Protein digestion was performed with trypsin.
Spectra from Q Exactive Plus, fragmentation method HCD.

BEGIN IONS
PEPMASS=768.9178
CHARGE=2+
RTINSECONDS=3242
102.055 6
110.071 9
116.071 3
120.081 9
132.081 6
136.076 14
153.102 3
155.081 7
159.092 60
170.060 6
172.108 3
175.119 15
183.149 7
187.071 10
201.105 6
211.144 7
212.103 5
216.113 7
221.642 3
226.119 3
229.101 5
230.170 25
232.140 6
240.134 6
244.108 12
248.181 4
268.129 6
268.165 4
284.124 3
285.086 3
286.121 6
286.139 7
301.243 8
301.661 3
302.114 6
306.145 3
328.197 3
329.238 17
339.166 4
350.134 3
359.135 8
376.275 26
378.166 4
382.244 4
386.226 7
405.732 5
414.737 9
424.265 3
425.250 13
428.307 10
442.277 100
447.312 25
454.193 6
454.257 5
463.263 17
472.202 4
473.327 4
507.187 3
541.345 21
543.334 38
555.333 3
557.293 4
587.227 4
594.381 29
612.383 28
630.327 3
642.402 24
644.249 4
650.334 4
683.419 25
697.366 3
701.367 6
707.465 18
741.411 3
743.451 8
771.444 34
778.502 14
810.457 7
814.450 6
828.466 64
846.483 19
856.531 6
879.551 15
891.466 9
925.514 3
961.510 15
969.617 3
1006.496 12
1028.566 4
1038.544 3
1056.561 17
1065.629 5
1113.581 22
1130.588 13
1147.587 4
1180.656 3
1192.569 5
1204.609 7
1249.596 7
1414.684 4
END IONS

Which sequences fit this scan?
1. EGVADWTALFAK(tmt) | 99%

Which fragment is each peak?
[(376.275, "y(1) +K(tmt)"), (447.312, "y(2) +A"), (594.381, "y(3) +F"), (707.465, "y(4) +L"), (778.502, "y(5) +A"), (879.551, "y(6) +T"), (1065.629, "y(7) +W"), (1180.656, "y(8) +D"), (187.071, "b(2) +EG"), (286.139, "b(3) +V"), (472.202, "b(5) +AD"), (268.129, "b(3)-H2O"), (339.166, "b(4)-H2O"), (454.193, "b(5)-H2O"), (102.055, "a(1)"), (120.081, "imm. F"), (159.092, "imm. W"), (230.170, "tag ion")]

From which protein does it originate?
ABC transporter substrate-binding protein (E8L03_00480, A0ABX6NA68), residues 274 to 285 (other genes whose proteins hold it: 1).

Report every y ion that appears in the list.
y1, y2, y3, y4, y5, y6, y7 and y8.

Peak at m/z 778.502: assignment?
You are looking at y(5) at m/z 778.502, which corresponds to the last 5 residues (ALFAK), charge 1+.